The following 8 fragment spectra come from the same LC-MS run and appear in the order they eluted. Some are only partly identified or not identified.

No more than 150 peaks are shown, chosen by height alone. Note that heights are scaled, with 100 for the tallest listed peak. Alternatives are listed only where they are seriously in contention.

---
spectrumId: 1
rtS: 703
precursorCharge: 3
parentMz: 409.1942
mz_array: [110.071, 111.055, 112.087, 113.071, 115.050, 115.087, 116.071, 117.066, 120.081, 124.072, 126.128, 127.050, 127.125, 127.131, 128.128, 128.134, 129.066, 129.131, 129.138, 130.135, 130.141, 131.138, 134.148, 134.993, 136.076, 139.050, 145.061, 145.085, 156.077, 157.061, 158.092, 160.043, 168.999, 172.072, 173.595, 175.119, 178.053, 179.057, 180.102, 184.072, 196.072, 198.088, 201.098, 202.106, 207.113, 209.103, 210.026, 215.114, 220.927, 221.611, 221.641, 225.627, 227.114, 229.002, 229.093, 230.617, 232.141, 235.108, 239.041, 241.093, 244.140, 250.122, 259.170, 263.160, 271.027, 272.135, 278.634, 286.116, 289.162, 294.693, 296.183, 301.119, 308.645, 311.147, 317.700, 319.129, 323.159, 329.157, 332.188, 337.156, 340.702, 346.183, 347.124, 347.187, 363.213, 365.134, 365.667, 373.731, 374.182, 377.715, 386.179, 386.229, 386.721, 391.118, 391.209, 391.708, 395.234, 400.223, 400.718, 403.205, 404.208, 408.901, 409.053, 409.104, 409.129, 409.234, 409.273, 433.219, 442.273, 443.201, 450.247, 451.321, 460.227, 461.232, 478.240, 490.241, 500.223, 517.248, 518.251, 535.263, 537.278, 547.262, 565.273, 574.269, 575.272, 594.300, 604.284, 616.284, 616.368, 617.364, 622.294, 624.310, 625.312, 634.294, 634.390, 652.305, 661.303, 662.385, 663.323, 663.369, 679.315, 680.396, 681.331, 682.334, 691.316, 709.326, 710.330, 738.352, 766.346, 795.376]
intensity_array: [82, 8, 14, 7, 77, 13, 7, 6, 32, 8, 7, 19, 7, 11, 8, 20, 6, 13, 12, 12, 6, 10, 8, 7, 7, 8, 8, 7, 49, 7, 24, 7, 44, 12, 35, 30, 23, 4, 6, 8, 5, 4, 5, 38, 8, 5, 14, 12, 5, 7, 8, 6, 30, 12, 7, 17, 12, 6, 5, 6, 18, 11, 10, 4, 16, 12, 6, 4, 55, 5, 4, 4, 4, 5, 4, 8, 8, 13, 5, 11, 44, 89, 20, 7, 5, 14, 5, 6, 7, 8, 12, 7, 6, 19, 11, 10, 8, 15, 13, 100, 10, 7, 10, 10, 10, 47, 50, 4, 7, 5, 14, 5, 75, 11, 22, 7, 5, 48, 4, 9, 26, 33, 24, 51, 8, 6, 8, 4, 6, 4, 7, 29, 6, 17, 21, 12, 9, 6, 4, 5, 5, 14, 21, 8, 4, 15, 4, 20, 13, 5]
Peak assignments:
346.18	y3
460.23	y4
173.60	y3++
175.12	y1
158.09	y1-NH3
738.35	a3
128.13	reporter
230.62	y4++
112.09	immonium R-NH3
329.16	y3-NH3
129.13	reporter
766.35	b3
130.14	reporter
232.14	y2
129.14	reporter
215.11	y2-NH3
461.23	y4 M+1
127.13	reporter
131.14	reporter
128.13	reporter
134.15	reporter
347.19	y3 M+1
127.13	reporter
126.13	reporter
130.14	reporter
443.20	y4-NH3
Candidate sequences:
- (tmtpro)-WC(cam)DNNGR (prob. 0.30)

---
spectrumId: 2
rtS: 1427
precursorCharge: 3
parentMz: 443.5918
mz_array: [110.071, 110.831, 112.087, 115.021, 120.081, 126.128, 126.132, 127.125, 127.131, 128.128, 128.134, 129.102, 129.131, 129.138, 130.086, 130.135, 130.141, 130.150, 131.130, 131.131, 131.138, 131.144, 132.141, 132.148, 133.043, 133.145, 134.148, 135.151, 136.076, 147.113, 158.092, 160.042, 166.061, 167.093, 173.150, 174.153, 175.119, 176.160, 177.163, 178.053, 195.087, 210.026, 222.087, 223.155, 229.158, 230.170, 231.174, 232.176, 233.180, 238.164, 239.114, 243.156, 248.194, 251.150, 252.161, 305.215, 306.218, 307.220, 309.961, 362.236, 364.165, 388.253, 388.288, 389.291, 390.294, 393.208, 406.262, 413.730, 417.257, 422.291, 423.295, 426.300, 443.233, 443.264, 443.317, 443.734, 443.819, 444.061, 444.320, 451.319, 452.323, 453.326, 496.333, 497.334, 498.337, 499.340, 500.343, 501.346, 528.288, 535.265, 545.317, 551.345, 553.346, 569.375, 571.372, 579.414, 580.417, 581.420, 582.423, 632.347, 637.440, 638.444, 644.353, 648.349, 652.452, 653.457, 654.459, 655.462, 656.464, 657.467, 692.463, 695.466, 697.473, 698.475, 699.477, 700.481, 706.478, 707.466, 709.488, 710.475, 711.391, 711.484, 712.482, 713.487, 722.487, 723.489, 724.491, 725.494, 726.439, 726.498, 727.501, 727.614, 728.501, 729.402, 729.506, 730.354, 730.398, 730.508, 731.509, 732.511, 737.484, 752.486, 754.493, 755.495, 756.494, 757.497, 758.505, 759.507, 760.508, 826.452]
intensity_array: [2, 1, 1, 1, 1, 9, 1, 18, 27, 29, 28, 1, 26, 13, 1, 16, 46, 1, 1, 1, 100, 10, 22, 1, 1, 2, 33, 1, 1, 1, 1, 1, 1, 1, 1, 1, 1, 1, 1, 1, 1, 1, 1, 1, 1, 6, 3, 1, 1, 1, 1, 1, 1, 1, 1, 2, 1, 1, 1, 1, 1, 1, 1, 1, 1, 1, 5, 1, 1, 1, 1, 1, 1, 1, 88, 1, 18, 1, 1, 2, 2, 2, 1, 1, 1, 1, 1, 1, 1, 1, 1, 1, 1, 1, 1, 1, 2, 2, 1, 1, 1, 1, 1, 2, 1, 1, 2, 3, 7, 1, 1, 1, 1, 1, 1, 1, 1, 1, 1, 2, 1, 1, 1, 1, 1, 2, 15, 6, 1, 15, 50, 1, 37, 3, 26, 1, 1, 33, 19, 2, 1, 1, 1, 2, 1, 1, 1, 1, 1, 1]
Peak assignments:
131.14	reporter
130.14	reporter
134.15	reporter
128.13	reporter
128.13	reporter
127.13	reporter
129.13	reporter
132.14	reporter
127.13	reporter
130.14	reporter
129.14	reporter
131.14	reporter
126.13	reporter
406.26	b1
729.40	y6
305.22	cleaved tag
133.15	reporter
135.15	reporter
131.13	reporter
826.45	y7
132.15	reporter
413.73	y7++
711.39	y6-H2O
126.13	reporter
229.16	y2
112.09	immonium R-NH3
Candidate sequences:
- (tmtpro)-TPPSWARPL (prob. 0.45)

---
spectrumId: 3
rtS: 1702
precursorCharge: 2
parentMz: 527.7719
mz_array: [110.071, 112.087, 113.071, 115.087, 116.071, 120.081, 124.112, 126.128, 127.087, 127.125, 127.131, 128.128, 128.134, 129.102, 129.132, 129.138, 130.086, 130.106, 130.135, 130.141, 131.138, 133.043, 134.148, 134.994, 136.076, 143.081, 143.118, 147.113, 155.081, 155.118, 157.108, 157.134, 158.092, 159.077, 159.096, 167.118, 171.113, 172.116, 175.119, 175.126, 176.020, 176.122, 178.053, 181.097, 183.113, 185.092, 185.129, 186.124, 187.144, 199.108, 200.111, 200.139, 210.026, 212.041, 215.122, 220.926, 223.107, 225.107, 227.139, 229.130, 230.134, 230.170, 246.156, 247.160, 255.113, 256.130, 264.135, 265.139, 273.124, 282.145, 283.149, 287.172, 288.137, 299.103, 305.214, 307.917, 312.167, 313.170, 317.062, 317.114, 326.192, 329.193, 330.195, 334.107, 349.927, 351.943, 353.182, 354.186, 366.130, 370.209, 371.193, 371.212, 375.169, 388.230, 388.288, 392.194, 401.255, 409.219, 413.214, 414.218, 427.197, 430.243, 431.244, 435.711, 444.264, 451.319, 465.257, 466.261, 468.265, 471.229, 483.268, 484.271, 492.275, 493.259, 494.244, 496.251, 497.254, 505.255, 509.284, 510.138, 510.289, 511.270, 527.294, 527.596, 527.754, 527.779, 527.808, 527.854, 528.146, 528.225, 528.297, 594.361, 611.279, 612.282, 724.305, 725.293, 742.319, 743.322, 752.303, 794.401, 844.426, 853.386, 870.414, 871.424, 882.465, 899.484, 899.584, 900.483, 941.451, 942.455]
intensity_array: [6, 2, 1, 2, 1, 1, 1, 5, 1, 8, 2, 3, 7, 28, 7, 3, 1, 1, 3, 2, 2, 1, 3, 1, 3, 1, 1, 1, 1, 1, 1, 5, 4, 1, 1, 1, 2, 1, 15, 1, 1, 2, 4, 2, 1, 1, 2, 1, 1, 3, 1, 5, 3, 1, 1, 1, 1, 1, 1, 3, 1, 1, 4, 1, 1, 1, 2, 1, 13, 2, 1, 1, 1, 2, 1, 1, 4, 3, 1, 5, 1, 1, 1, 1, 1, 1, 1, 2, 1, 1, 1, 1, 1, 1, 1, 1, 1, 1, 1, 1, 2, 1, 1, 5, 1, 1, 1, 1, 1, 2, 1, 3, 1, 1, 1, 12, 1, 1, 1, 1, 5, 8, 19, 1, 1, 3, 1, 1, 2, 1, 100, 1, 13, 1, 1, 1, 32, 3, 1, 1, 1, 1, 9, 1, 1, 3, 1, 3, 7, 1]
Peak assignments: none
Candidate sequences: unknown

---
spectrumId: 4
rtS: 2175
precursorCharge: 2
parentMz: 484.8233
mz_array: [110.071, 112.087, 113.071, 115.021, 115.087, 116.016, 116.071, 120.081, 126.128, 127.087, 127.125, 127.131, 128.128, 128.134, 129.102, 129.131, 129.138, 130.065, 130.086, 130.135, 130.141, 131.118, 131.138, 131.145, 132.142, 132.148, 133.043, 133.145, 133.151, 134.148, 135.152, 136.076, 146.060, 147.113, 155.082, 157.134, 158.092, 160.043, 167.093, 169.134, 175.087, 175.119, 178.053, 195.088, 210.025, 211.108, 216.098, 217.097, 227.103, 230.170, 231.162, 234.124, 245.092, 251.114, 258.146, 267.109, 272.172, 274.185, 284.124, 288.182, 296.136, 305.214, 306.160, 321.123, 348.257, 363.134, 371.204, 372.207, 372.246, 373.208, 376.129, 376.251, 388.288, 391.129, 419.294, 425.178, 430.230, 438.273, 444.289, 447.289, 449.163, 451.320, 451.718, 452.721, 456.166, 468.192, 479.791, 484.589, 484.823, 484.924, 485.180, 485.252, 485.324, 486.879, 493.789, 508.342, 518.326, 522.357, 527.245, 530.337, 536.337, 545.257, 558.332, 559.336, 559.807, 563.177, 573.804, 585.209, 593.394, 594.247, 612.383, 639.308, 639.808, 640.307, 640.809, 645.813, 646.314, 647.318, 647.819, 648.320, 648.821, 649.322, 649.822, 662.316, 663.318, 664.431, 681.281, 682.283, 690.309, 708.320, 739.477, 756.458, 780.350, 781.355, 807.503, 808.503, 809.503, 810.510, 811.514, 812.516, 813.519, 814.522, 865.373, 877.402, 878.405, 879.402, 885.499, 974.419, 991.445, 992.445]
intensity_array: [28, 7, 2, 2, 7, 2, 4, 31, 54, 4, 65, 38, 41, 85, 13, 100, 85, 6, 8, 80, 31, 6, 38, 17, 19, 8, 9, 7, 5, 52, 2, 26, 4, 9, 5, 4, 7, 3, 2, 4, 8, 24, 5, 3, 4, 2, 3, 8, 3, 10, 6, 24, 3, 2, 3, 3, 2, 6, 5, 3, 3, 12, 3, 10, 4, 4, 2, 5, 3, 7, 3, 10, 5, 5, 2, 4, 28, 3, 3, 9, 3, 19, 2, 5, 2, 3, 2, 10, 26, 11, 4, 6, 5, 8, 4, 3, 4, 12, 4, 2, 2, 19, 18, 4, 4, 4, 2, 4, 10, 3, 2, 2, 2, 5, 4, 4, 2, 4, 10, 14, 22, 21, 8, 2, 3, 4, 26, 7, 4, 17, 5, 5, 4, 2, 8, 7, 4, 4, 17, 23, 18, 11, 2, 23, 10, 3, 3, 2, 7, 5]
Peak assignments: none
Candidate sequences: no confident match

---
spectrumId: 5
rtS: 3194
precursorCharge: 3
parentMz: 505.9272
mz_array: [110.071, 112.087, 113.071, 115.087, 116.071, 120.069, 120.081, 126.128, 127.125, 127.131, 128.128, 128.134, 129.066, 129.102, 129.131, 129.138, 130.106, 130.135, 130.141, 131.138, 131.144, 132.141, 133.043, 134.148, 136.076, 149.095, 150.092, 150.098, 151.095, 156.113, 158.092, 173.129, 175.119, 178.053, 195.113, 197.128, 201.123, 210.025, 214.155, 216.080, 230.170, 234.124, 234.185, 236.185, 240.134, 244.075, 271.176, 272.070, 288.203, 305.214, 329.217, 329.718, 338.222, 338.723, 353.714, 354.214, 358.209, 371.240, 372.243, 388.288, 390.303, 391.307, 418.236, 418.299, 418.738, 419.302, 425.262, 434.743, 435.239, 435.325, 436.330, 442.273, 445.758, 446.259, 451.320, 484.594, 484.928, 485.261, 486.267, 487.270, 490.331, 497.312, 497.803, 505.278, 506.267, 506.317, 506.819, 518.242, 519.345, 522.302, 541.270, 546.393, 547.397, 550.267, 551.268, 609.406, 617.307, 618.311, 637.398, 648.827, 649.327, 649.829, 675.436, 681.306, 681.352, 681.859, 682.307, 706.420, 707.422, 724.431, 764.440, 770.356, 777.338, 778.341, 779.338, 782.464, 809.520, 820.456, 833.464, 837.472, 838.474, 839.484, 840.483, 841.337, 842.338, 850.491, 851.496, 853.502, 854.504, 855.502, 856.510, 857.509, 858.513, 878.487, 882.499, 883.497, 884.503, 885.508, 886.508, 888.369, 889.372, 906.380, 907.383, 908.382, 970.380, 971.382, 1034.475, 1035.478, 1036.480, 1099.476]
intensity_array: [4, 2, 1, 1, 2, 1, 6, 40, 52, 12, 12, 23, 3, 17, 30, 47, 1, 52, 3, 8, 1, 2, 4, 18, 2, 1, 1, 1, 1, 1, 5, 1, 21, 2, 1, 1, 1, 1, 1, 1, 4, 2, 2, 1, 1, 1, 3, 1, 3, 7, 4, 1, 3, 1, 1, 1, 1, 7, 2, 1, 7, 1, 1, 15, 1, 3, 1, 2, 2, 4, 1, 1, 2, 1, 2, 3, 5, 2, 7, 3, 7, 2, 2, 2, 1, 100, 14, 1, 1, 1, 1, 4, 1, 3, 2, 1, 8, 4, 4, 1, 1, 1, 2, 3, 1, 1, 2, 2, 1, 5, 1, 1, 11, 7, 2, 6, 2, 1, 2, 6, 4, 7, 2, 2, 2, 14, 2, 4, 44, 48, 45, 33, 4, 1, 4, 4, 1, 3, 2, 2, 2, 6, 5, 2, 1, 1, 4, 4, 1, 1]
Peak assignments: none
Candidate sequences: no peptide assigned

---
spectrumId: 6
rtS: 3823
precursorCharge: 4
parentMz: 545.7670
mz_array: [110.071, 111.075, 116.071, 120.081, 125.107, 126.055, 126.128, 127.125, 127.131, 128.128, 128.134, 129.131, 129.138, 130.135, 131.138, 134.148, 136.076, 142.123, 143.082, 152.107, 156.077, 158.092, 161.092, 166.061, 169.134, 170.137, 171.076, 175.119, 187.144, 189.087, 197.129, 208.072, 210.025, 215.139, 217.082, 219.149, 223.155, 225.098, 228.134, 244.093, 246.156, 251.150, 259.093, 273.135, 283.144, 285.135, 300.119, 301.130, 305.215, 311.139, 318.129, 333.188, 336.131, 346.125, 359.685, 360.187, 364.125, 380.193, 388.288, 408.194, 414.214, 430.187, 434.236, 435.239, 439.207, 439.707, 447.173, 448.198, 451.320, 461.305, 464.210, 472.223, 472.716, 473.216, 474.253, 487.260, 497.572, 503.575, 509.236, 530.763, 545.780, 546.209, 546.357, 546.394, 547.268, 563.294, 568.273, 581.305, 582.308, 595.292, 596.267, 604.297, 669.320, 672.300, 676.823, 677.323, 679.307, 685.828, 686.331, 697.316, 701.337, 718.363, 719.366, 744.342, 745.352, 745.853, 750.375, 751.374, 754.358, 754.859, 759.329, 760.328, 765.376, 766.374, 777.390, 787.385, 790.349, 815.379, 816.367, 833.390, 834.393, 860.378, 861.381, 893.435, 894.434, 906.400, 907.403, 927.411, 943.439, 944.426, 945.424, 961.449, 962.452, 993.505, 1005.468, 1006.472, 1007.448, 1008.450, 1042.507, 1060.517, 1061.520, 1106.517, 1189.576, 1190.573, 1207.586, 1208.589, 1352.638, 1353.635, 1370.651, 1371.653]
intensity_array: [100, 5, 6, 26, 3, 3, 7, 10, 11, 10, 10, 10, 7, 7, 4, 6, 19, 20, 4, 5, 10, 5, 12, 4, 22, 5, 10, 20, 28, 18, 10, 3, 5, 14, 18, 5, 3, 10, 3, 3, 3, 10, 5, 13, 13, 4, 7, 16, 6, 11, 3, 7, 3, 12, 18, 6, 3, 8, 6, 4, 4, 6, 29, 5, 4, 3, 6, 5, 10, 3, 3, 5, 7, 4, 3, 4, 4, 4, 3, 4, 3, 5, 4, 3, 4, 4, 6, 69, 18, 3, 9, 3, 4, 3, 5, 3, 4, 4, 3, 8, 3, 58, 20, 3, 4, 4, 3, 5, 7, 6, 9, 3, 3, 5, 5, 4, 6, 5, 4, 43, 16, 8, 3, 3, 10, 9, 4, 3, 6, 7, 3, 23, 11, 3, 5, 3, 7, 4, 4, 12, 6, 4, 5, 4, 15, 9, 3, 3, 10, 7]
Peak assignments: none
Candidate sequences: no reliable match

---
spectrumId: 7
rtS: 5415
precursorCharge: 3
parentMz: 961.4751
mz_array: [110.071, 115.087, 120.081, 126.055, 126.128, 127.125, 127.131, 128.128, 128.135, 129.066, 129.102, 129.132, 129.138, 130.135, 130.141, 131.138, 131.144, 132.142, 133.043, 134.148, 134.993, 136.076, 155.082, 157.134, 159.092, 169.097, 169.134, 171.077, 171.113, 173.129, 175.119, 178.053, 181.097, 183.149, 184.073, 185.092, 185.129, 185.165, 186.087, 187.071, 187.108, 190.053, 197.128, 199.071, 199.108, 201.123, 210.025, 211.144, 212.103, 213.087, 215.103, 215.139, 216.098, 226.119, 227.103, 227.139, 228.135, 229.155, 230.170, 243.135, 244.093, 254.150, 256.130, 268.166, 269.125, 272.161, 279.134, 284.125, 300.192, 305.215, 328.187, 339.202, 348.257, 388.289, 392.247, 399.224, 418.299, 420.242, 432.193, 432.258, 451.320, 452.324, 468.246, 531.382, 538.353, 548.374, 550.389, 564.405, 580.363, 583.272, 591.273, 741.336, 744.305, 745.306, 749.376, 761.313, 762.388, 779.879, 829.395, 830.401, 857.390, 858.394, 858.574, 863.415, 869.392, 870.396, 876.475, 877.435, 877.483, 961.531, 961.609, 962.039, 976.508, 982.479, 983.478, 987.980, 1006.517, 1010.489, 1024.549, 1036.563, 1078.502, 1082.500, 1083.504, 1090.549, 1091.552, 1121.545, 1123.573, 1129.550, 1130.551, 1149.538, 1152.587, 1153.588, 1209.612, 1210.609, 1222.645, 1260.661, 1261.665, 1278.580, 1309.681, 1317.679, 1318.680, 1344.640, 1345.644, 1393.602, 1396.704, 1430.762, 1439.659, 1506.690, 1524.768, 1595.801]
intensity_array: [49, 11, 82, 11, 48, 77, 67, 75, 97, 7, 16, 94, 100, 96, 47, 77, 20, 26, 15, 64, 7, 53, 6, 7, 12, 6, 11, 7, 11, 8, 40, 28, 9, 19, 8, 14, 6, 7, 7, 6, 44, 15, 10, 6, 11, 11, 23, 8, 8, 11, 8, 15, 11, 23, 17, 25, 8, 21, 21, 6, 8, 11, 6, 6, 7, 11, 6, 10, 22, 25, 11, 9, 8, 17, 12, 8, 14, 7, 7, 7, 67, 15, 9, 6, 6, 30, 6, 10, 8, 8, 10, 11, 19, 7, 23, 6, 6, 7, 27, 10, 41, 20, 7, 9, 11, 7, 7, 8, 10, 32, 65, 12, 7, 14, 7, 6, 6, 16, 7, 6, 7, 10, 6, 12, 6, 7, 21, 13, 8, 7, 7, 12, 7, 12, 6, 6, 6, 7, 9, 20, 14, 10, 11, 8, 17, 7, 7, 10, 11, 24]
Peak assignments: none
Candidate sequences: unknown

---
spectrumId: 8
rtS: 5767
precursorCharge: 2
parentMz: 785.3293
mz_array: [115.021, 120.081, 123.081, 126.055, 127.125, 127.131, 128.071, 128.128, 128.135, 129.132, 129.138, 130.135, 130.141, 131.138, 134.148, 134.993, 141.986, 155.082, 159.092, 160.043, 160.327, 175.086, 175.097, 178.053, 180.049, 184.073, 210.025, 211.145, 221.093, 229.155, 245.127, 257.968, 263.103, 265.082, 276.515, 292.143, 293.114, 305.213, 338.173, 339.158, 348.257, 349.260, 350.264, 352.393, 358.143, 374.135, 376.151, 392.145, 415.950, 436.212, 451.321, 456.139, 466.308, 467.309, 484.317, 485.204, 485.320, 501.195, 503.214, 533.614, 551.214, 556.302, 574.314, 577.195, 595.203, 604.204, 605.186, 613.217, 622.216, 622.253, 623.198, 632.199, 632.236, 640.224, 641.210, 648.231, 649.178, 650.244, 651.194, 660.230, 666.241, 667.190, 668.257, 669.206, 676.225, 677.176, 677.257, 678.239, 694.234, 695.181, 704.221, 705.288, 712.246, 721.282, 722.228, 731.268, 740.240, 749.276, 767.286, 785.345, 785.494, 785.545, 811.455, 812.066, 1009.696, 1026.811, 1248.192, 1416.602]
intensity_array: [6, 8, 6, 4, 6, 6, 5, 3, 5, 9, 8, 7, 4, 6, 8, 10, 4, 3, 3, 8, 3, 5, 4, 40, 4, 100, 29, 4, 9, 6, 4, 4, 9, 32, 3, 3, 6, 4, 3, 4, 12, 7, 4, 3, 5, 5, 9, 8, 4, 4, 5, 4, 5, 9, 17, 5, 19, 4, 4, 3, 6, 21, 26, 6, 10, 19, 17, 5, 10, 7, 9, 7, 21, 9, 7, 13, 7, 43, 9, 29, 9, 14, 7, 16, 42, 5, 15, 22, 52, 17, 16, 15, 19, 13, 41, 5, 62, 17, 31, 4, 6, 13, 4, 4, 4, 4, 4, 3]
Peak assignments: none
Candidate sequences: unknown

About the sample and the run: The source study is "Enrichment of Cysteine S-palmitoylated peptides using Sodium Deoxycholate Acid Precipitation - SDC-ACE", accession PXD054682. Species listed for the study: Acyrthosiphon pisum and Mus musculus. Carbonate membrane enrichment, NEM blocking of free cysteines, Lys-C/trypsin digestion, TMTpro labelling, SDC acid precipitation, DTT de-palmitoylation and iodoacetamide alkylation, high-pH RP fractionation into 20 fractions; nanoLC C18, Orbitrap Exploris 480, HCD. Conditions of this sample: material: tissue membrane protein fraction (pooled TMT mix of six tissues); tmt channels: kidney, heart, brain, liver, brown adipose tissue, white adipose tissue (2 replicates each), tissue mixture; extract: SDC-ACE enriched de-palmitoylated peptides; method: TMTpro labelling, high pH RP fractionation, Orbitrap Exploris 480, HCD; fraction: high pH fraction 05. Digestion of the proteins employed trypsin. How were the ions fragmented? By HCD.